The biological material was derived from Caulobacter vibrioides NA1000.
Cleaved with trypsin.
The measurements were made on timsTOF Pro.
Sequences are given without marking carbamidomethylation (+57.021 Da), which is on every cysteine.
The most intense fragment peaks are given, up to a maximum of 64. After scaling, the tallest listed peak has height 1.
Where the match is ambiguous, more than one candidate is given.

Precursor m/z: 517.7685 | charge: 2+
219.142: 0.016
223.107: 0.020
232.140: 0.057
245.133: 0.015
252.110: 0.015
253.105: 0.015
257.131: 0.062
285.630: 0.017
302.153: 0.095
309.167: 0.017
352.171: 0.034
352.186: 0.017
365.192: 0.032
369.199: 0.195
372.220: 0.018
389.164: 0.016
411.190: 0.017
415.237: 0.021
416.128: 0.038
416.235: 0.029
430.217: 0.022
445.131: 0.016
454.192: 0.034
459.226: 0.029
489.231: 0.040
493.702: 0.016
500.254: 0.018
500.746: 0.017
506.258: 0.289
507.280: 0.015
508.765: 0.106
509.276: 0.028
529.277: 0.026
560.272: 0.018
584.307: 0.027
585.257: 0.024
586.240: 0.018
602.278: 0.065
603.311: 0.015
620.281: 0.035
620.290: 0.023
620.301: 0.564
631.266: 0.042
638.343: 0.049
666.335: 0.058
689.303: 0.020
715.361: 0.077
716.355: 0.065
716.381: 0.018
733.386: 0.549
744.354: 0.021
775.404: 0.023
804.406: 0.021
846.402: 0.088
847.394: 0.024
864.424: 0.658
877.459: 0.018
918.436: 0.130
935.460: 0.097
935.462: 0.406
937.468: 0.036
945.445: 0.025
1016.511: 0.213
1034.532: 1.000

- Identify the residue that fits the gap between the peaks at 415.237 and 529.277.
  The peaks are 114.040 apart, matching asparagine (N) with residue mass 114.043.

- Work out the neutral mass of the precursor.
  1033.522 Da, the result of (m/z minus 1.00728) times 2.

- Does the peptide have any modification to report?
  No.

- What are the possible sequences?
  * VAMLNHHGR (near certain)

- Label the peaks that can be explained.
  y2 at 232.14, int. ML at 245.13, int. NH at 252.11, b3 at 302.15, y3-NH3 at 352.17, int. LNH at 365.19, y3 at 369.20, b4 at 415.24, y4-NH3 at 489.23, y4 at 506.26, parent-H2O(2+) at 508.77, b5 at 529.28, y5 at 620.30, a6 at 638.34, b6 at 666.34, y6-NH3 at 716.36, y6 at 733.39, y7-NH3 at 847.39, y7 at 864.42, y8-NH3 at 918.44, y8 at 935.46, parent at 1034.53